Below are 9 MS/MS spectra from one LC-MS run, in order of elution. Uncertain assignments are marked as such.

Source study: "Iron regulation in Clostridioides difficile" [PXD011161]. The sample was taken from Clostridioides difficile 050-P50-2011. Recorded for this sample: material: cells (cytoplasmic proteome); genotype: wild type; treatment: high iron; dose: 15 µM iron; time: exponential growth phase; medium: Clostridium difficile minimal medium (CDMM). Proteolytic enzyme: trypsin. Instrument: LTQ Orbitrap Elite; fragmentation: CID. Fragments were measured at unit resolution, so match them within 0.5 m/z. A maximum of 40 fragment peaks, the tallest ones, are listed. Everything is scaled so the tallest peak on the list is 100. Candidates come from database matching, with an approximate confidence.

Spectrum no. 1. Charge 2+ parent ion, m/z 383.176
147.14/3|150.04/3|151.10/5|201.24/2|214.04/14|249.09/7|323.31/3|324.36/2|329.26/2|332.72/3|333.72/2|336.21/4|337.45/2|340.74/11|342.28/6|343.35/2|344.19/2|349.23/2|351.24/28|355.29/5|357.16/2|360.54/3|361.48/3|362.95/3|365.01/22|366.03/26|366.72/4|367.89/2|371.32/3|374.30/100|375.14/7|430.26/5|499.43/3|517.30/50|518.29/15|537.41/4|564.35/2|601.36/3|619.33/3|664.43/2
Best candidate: TM[+15.9949]SGPEK (0.75)
What each peak is:
147.14/3 (y1)|150.04/3 (unknown)|151.10/5 (unknown)|201.24/2 (unknown)|214.04/14 (unknown)|249.09/7 (b2)|323.31/3 (unknown)|324.36/2 (unknown)|329.26/2 (unknown)|332.72/3 (y6^2)|333.72/2 (unknown)|336.21/4 (b3)|337.45/2 (unknown)|340.74/11 (unknown)|342.28/6 (unknown)|343.35/2 (unknown)|344.19/2 (unknown)|349.23/2 (unknown)|351.24/28 (unknown)|355.29/5 (y3-H2O)|357.16/2 (unknown)|360.54/3 (unknown)|361.48/3 (unknown)|362.95/3 (unknown)|365.01/22 (unknown)|366.03/26 (unknown)|366.72/4 (unknown)|367.89/2 (unknown)|371.32/3 (unknown)|374.30/100 (prec-H2O^2)|375.14/7 (unknown)|430.26/5 (y4)|499.43/3 (unknown)|517.30/50 (y5)|518.29/15 (y5 isotope)|537.41/4 (unknown)|564.35/2 (unknown)|601.36/3 (unknown)|619.33/3 (b6)|664.43/2 (unknown)

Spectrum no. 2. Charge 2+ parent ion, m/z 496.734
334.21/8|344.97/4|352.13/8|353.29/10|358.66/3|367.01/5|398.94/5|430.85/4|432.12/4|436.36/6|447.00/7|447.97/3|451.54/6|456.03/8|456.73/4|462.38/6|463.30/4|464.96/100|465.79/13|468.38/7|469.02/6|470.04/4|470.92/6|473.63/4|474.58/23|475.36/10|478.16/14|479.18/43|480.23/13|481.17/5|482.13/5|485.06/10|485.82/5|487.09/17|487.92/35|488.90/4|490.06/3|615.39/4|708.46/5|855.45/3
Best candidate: HM[+15.9949]NVNFSK (0.45)
What each peak is:
334.21/8 (unknown)|344.97/4 (unknown)|352.13/8 (unknown)|353.29/10 (unknown)|358.66/3 (unknown)|367.01/5 (unknown)|398.94/5 (unknown)|430.85/4 (unknown)|432.12/4 (unknown)|436.36/6 (unknown)|447.00/7 (unknown)|447.97/3 (unknown)|451.54/6 (unknown)|456.03/8 (unknown)|456.73/4 (unknown)|462.38/6 (unknown)|463.30/4 (unknown)|464.96/100 (unknown)|465.79/13 (unknown)|468.38/7 (unknown)|469.02/6 (unknown)|470.04/4 (unknown)|470.92/6 (unknown)|473.63/4 (unknown)|474.58/23 (unknown)|475.36/10 (unknown)|478.16/14 (y4-NH3)|479.18/43 (unknown)|480.23/13 (unknown)|481.17/5 (unknown)|482.13/5 (unknown)|485.06/10 (unknown)|485.82/5 (unknown)|487.09/17 (unknown)|487.92/35 (prec-H2O^2)|488.90/4 (unknown)|490.06/3 (unknown)|615.39/4 (unknown)|708.46/5 (y6)|855.45/3 (y7)

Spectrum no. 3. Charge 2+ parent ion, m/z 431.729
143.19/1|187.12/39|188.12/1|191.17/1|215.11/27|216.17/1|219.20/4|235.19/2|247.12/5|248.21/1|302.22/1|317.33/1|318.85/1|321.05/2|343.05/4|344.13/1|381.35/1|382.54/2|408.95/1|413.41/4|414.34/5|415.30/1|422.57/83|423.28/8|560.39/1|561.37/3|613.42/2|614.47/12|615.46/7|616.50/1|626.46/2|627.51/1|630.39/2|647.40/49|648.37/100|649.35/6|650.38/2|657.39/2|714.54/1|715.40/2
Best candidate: TLSTDPTK (0.25)
What each peak is:
143.19/1 (unknown)|187.12/39 (a2)|188.12/1 (unknown)|191.17/1 (unknown)|215.11/27 (b2)|216.17/1 (unknown)|219.20/4 (unknown)|235.19/2 (unknown)|247.12/5 (unknown)|248.21/1 (unknown)|302.22/1 (unknown)|317.33/1 (unknown)|318.85/1 (unknown)|321.05/2 (unknown)|343.05/4 (unknown)|344.13/1 (unknown)|381.35/1 (unknown)|382.54/2 (unknown)|408.95/1 (unknown)|413.41/4 (unknown)|414.34/5 (unknown)|415.30/1 (unknown)|422.57/83 (prec-H2O^2)|423.28/8 (unknown)|560.39/1 (unknown)|561.37/3 (y5)|613.42/2 (unknown)|614.47/12 (unknown)|615.46/7 (unknown)|616.50/1 (unknown)|626.46/2 (unknown)|627.51/1 (unknown)|630.39/2 (y6-H2O)|647.40/49 (unknown)|648.37/100 (y6)|649.35/6 (y6 isotope)|650.38/2 (unknown)|657.39/2 (unknown)|714.54/1 (unknown)|715.40/2 (unknown)

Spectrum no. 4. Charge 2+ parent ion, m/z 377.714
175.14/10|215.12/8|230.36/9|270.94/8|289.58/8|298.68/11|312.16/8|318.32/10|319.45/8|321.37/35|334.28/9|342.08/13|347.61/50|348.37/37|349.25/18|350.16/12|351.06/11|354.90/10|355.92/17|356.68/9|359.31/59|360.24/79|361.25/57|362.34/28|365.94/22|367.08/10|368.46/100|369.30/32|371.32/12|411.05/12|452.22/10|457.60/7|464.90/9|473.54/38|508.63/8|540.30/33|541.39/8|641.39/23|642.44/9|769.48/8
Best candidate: unknown

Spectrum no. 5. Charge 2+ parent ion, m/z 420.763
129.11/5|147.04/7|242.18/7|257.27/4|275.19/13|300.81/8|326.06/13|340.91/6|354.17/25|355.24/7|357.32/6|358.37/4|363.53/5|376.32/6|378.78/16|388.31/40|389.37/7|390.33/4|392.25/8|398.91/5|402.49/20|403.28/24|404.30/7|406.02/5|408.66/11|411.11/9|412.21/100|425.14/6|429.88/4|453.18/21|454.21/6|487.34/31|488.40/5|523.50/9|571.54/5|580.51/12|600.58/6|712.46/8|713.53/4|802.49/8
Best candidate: [-17.0265]-QEIVLKK (0.90)
What each peak is:
129.11/5 (y1-H2O)|147.04/7 (y1)|242.18/7 (unknown)|257.27/4 (y2-H2O)|275.19/13 (y2)|300.81/8 (y5^2)|326.06/13 (a3)|340.91/6 (unknown)|354.17/25 (b3)|355.24/7 (b3 isotope)|357.32/6 (unknown)|358.37/4 (unknown)|363.53/5 (unknown)|376.32/6 (unknown)|378.78/16 (unknown)|388.31/40 (y3)|389.37/7 (y3 isotope)|390.33/4 (unknown)|392.25/8 (unknown)|398.91/5 (unknown)|402.49/20 (unknown)|403.28/24 (unknown)|404.30/7 (unknown)|406.02/5 (unknown)|408.66/11 (unknown)|411.11/9 (unknown)|412.21/100 (prec-H2O^2)|425.14/6 (unknown)|429.88/4 (unknown)|453.18/21 (b4)|454.21/6 (b4 isotope)|487.34/31 (y4)|488.40/5 (y4 isotope)|523.50/9 (unknown)|571.54/5 (unknown)|580.51/12 (unknown)|600.58/6 (unknown)|712.46/8 (y6-NH3)|713.53/4 (y6-NH3 isotope)|802.49/8 (unknown)

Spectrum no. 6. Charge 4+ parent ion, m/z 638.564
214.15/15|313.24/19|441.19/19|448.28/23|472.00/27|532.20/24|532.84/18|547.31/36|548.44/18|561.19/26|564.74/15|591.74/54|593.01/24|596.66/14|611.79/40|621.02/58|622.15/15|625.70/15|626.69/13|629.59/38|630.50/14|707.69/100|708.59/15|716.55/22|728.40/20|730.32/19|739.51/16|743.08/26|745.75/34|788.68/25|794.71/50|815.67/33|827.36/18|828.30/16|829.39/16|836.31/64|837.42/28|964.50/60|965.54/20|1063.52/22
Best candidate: no peptide assigned

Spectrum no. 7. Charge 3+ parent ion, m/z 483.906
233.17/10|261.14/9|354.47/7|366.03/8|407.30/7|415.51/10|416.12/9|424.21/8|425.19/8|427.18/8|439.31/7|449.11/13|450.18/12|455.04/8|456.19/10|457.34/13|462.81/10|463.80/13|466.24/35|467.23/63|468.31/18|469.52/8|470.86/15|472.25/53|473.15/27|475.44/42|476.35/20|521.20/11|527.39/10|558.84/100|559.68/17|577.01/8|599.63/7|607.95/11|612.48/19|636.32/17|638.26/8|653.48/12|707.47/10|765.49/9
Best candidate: unknown

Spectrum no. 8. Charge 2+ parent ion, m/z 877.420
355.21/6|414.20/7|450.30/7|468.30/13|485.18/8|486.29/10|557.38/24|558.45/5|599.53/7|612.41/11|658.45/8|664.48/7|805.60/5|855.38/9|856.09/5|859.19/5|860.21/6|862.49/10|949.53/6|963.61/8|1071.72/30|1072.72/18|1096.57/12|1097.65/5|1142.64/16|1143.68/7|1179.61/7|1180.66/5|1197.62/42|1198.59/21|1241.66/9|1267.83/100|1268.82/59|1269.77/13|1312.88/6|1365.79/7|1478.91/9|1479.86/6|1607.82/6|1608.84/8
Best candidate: not identified

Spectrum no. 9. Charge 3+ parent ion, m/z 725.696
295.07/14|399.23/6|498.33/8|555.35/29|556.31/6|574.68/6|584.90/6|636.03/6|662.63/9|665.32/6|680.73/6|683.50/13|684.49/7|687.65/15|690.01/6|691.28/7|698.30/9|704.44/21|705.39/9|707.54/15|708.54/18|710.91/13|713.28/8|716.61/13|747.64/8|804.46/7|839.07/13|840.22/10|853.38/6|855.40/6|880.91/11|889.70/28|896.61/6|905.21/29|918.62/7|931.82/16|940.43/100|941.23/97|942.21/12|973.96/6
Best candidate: unassigned